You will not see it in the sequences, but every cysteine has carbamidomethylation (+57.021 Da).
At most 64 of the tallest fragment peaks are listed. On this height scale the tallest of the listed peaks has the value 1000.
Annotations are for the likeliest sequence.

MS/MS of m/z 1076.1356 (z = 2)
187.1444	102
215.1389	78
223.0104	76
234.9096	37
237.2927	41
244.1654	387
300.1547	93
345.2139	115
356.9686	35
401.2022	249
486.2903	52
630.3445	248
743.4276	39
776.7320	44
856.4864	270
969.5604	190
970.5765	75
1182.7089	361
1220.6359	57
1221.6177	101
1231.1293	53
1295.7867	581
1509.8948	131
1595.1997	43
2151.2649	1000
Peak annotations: y2 (244.1654), y3 (345.2139), y6 (630.3445), y7 (743.4276), y12 (1182.7089), y13 (1295.7867), y15 (1509.8948), b2 (215.1389), b4 (401.2022), b9 (969.5604), a2 (187.1444), precursor (2151.2649), int(IGE) (300.1547)
Top hit: TIGELKDVLGGIVLLGEVTPK 90%
Formula: C98H171N23O30
Theoretical neutral mass: 2150.2562 Da
Precursor mass error: +0.2 ppm
Explained intensity: 80%
Bonds covered: 9 of 20
From protein: Aspartokinase (thrA, A0A060HPC4)
Position in protein: 99-119
Stretches of unproven order: T1-I2, G3-E4, L5-K6, D7-V8, G10-L14, G16-V18, P20-K21

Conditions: Species of origin: Nitrososphaera viennensis EN76. The sample: strain: EN76; material: cells; treatment: copper limitation (TETA chelator); time: 13 days; extract: TRIzol protein extract. Cleavage enzyme: trypsin. The experiment used Q Exactive Plus as its mass spectrometer. These are deconvoluted peaks, so an ion of higher charge, the precursor included, can appear at its 1+ m/z.